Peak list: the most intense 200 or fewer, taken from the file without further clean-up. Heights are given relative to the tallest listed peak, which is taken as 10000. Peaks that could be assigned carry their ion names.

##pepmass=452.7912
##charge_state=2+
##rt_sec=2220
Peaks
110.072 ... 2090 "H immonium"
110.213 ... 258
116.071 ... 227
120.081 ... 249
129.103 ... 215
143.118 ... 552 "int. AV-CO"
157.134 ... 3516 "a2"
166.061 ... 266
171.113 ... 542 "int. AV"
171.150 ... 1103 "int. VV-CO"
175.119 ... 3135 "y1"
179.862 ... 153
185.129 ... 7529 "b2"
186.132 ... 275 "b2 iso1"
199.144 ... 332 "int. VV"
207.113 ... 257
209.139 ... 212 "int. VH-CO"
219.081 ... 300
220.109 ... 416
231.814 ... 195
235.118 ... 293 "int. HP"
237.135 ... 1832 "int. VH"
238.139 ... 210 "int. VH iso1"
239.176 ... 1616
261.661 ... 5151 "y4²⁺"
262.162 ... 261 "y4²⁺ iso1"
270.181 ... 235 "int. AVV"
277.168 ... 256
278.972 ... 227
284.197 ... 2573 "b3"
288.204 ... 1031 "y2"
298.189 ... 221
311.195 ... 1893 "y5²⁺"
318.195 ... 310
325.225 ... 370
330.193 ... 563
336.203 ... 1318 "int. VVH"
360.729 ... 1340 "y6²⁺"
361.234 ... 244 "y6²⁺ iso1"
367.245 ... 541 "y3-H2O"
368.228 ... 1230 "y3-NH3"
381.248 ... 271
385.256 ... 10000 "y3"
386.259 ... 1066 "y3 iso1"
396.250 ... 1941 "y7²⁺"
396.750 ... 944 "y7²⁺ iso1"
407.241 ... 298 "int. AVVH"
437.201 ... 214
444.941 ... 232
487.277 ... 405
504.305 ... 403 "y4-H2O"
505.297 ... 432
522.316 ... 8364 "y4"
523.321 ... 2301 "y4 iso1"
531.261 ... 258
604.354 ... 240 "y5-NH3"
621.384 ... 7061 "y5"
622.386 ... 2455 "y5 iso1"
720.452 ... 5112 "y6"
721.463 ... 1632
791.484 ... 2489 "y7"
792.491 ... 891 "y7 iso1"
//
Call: IAVVHPLR (99%)
Modified residues: none; Monoisotopic mass: 903.5654 Da; Intensity explained: 89%; Observed mass: 903.568 Da; Order not fixed by the main ion series: none

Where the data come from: The sample was prepared from Homo sapiens. Dissociation method: HCD.